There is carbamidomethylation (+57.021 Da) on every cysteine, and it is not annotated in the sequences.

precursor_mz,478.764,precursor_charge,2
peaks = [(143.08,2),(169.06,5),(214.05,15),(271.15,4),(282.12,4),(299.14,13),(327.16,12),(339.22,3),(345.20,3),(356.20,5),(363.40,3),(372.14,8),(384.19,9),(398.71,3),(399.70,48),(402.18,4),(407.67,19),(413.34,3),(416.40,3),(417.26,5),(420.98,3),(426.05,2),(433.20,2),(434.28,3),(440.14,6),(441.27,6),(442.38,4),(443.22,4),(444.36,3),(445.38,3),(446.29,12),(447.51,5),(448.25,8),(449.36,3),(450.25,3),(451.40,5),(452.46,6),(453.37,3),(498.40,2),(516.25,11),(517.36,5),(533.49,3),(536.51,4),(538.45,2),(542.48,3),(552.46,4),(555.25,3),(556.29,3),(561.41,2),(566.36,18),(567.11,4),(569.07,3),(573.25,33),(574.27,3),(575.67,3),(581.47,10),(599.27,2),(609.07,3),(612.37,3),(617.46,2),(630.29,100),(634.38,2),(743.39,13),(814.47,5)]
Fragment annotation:
y8	630.29
y7	573.25
y10(2+)	407.67
b3	214.05
y9	743.39
a4	299.14
b4	327.16
y6	516.25
b5	384.19
y9(2+)	372.14
y10	814.47
a5	356.20
y2-NH3	271.15
y4	402.18
b8	555.25
y3	345.20
y7 iso1	574.27
b2	143.08
Likeliest peptide: AAALGGGGGGLR
How sure: very strong, 99%
Formula: C39H69N15O13
Cleavages seen: 7 of 11
Neutral mass: 955.513 Da
Order not shown by the fragments: G10-R12

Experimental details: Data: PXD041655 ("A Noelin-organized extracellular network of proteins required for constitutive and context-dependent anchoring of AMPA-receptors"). Species in the dataset: Mus musculus and Rattus norvegicus. Conditions of this sample: method: Orbitrap Elite, nanoLC-MS/MS, CID top-10, positive; genotype: wild type; treatment: affinity purification with anti-His-tag antibody. The sample was digested using trypsin. Fragmentation mode: CID. Fragment tolerance: 0.5 m/z.